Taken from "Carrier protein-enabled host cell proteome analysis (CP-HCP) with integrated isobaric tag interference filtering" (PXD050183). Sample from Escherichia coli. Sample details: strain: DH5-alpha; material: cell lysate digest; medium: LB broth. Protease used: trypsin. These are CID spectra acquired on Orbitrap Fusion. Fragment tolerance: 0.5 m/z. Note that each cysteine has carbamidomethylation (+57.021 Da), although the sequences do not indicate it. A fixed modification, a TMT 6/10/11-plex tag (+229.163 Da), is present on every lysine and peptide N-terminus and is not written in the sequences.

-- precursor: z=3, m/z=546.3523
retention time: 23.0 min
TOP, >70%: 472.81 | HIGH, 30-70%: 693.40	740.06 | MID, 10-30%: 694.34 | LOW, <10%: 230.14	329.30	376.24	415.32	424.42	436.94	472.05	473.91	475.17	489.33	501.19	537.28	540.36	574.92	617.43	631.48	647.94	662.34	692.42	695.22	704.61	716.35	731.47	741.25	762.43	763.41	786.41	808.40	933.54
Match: LKEN(deam)GFIK [secure, 98%]
Chemical formula: C68[13C]12H132N13[15N]3O19
Calculated monoisotopic mass: 1636.0168 Da
Mass error: +11.1 ppm
Intensity explained: 64%
Bond coverage: 4 of 7
Observed mass: 1636.035 Da
Peak identities: 472.81 = b4^2, 693.40 = y4, 694.34 = y4 13C, 376.24 = y1, 415.32 = b3^2, 540.36 = precursor-H2O^3, 647.94 = y7^2, 808.40 = y5